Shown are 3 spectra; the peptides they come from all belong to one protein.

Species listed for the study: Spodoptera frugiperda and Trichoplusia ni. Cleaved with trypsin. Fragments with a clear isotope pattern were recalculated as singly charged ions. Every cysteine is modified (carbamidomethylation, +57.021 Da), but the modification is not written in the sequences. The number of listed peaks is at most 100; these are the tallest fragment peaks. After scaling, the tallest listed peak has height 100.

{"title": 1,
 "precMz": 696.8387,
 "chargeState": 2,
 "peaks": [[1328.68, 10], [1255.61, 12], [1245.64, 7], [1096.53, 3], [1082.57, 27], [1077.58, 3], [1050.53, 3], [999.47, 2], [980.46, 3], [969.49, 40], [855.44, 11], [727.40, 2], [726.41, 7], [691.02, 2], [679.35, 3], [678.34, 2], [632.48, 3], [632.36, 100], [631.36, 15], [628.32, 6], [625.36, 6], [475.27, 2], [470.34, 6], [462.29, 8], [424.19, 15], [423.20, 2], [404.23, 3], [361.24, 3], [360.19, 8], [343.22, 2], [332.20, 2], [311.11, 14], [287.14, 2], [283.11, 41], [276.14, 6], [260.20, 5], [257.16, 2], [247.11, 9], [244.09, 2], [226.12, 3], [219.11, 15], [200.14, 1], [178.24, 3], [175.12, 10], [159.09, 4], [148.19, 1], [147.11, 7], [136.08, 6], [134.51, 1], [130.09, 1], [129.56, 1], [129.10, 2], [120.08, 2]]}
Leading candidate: M(ox)YLNETYTTLK
Chance of being right: 0.99
Explained peaks:
  147.11 y1
  260.20 y2
  361.24 y3
  462.29 y4
  625.36 y5
  726.41 y6
  855.44 y7
  969.49 y8
  1082.57 y9
  1245.64 y10
  311.11 b2
  424.19 b3
  129.10 y1-18
  130.09 y1-17
  247.11 b2-64
  360.19 b3-64
  283.11 a2
  244.09 int NE
  136.08 immonium Y

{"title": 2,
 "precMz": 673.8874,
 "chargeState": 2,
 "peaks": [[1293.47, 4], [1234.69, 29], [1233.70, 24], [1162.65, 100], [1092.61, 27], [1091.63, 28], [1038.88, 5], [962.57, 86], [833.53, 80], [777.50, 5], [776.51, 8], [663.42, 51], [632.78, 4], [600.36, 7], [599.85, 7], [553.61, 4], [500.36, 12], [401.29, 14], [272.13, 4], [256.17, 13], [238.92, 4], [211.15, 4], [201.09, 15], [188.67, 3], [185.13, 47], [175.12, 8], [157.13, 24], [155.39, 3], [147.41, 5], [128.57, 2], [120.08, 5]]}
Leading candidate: IAAEEGLYVLLR
Chance of being right: 0.99
Explained peaks:
  175.12 y1
  401.29 y3
  500.36 y4
  663.42 y5
  776.51 y6
  833.53 y7
  962.57 y8
  1091.63 y9
  1162.65 y10
  1233.70 y11
  185.13 b2
  256.17 b3
  157.13 a2
  201.09 int AE
  272.13 int AAE

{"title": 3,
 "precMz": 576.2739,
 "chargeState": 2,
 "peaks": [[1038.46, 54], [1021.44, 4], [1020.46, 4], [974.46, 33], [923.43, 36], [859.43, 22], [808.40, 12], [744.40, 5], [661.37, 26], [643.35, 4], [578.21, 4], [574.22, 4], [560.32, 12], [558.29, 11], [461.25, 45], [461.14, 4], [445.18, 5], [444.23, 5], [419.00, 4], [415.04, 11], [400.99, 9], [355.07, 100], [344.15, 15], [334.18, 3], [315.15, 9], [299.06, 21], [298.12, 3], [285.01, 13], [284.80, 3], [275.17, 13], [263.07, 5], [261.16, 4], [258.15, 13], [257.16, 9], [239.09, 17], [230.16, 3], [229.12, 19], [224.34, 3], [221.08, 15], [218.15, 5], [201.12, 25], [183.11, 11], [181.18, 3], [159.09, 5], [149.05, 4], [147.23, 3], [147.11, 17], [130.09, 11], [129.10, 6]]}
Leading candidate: LDDM(ox)TVWQK
Chance of being right: 0.99
Explained peaks:
  147.11 y1
  275.17 y2
  461.25 y3
  560.32 y4
  661.37 y5
  808.40 y6
  923.43 y7
  1038.46 y8
  229.12 b2
  344.15 b3
  129.10 y1-18
  130.09 y1-17
  257.16 y2-18
  258.15 y2-17
  444.23 y3-17
  643.35 y5-18
  859.43 y7-64
  974.46 y8-64
  1020.46 y8-18
  1021.44 y8-17
  574.22 b5-18
  201.12 a2
  263.07 int DM(ox)
  315.15 int WQ
  159.09 immonium W

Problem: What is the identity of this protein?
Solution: Beta-galactosidase (LOC113504558, A0A7E5WQU6, Trichoplusia ni).